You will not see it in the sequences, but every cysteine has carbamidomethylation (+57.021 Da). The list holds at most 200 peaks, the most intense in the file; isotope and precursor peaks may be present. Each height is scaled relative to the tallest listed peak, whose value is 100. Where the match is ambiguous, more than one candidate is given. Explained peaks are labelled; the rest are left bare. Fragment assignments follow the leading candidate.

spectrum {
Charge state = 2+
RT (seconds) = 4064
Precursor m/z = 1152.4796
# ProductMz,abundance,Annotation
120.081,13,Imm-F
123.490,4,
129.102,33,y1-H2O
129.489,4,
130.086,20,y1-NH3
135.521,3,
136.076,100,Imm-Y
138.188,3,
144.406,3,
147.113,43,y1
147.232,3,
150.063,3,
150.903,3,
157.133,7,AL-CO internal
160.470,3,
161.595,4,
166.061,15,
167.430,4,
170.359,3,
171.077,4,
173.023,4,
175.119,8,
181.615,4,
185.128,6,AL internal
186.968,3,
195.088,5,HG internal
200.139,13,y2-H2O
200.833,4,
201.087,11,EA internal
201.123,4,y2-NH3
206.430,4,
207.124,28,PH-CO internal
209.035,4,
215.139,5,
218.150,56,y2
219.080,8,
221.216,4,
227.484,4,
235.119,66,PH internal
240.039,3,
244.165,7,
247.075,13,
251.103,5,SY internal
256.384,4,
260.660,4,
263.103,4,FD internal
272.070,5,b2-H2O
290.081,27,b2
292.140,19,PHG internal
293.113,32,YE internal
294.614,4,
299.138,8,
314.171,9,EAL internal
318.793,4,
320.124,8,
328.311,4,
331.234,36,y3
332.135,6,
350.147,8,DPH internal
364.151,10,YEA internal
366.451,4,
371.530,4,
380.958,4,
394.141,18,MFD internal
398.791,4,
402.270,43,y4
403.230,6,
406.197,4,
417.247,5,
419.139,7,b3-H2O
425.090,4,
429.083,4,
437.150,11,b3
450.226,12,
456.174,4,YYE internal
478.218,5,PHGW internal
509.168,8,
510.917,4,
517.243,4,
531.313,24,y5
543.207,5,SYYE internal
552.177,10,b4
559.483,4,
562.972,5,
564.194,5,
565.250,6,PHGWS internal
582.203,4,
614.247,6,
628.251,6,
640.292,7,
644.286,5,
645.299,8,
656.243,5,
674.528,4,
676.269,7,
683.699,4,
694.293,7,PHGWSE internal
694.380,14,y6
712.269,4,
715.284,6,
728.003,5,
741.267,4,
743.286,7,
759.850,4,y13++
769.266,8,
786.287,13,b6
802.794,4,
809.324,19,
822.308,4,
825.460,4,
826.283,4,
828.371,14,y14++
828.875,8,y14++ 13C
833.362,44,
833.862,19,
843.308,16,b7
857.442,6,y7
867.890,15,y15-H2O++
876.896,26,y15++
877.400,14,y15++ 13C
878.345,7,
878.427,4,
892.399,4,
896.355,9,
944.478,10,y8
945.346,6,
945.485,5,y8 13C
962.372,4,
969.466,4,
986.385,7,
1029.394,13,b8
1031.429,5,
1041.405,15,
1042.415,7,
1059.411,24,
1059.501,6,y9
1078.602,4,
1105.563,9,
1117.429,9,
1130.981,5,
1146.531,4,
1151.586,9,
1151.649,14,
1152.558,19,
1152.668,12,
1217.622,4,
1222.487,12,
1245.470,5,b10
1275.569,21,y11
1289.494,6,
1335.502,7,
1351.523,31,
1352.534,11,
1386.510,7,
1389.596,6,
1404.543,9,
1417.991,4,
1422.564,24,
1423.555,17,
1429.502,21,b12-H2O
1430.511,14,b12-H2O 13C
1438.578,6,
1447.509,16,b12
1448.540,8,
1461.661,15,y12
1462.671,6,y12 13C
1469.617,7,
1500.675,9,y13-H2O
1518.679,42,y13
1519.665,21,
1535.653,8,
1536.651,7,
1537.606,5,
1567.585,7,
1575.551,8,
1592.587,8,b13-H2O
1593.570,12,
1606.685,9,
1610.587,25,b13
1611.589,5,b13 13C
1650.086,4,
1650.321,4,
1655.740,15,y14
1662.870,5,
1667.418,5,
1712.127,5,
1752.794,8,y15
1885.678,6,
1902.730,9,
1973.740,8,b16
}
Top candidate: (carb)-DMFDPHGWSEDSYYEALAK - 0.99
Modifications: carbamylation on the N-terminus
Precursor error: -1.3 ppm
Explained intensity: 55%
Protein's organism: Homo sapiens
Measured neutral mass: 2302.945 Da
Stretches of unproven order: D1-M2, S9-E10

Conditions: Sample organism: Homo sapiens. Conditions of this sample: clinical group: histologically normal; time: adult; material: CD4+ T cells; extract: basic reversed-phase peptide fractionation; method: basic reversed-phase fractionation, LTQ Orbitrap Elite; fraction: 04. Protease used: trypsin. Fragmented by HCD.